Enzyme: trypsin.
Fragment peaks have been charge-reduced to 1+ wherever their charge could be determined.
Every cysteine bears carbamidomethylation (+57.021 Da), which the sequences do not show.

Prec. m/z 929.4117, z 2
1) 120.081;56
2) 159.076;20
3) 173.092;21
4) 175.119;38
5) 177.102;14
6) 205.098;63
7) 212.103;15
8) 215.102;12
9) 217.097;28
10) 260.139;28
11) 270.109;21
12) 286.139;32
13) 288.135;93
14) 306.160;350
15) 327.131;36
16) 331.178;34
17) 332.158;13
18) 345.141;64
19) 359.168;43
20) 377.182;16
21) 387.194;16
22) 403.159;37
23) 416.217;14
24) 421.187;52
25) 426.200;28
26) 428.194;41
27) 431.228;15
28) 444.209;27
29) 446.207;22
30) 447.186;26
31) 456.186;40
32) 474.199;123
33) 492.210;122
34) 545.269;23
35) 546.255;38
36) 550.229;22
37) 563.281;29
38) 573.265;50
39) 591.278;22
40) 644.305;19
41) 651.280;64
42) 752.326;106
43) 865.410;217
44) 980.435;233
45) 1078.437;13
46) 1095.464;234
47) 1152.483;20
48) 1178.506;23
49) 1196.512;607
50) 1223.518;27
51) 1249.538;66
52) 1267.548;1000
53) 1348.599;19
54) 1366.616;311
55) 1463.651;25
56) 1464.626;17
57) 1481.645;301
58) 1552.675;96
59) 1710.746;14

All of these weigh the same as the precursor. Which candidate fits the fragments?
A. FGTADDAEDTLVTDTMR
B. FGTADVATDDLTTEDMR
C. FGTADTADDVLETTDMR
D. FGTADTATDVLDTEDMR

B
Match counts for b and y ions: 9 for A, 19 for B, 12 for C and 12 for D.

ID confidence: confident
Annotation: 1267.548 -> y11, 1196.512 -> y10, 306.160 -> y2, 1366.616 -> y12, 1481.645 -> y13, 1095.464 -> y9, 980.435 -> y8, 865.410 -> y7, 474.199 -> b5-H2O, 492.210 -> b5, 752.326 -> y6, 1552.675 -> b15, 288.135 -> b3-H2O, 1249.538 -> y11-H2O, 345.141 -> GTAD internal, 651.280 -> y5, 205.098 -> b2, 120.081 -> imm. F, 421.187 -> y3, 573.265 -> b6-H2O, 359.168 -> b4-H2O, 175.119 -> y1, 286.139 -> ADV internal, 563.281 -> a6, 1178.506 -> y10-H2O, 550.229 -> y4, 591.278 -> b6, 173.092 -> TA internal, 159.076 -> GT internal, 644.305 -> b7-H2O, 1348.599 -> y12-H2O, 1464.626 -> y13-NH3, 377.182 -> b4, 1710.746 -> y16, 177.102 -> a2, 1078.437 -> y9-NH3, 215.102 -> DV internal